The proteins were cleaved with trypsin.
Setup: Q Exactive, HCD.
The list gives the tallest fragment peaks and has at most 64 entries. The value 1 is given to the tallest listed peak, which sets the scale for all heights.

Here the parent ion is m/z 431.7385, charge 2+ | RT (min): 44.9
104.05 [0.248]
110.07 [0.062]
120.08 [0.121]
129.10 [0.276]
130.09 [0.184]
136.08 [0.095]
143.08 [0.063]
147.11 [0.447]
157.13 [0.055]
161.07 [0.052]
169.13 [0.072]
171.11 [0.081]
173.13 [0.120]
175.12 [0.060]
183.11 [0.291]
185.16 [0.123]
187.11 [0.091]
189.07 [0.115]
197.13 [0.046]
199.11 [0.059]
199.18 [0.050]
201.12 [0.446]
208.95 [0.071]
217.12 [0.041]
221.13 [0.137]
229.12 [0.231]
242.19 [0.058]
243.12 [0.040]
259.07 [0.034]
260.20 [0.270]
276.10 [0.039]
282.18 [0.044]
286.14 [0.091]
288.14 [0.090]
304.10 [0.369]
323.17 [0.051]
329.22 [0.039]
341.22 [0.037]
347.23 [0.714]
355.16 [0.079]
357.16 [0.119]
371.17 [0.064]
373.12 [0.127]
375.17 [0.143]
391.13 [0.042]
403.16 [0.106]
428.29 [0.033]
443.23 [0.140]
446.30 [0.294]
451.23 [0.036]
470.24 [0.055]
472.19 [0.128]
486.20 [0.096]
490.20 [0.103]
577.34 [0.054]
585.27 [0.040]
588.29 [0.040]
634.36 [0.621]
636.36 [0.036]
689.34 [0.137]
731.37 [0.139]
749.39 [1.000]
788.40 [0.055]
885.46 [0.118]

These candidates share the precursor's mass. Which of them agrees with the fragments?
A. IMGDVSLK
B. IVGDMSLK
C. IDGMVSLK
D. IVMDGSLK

Answer: C
Series b and y, matched ions: 5 for A, 4 for B, 9 for C and 4 for D.

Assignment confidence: very strong, 99%
Fragment ions: 104.05 = imm(M); 129.10 = y1-H2O; 130.09 = y1-NH3; 147.11 = y1; 161.07 = internal-GM-CO; 187.11 = internal-VS; 189.07 = internal-GM; 201.12 = a2; 229.12 = b2; 242.19 = y2-H2O; 260.20 = y2; 286.14 = b3; 288.14 = internal-GMV; 304.10 = internal-DGM; 329.22 = y3-H2O; 347.23 = y3; 375.17 = internal-GMVS; 403.16 = internal-DGMV; 428.29 = y4-H2O; 446.30 = y4; 577.34 = y5; 585.27 = b6-H2O; 634.36 = y6; 731.37 = y7-H2O; 749.39 = y7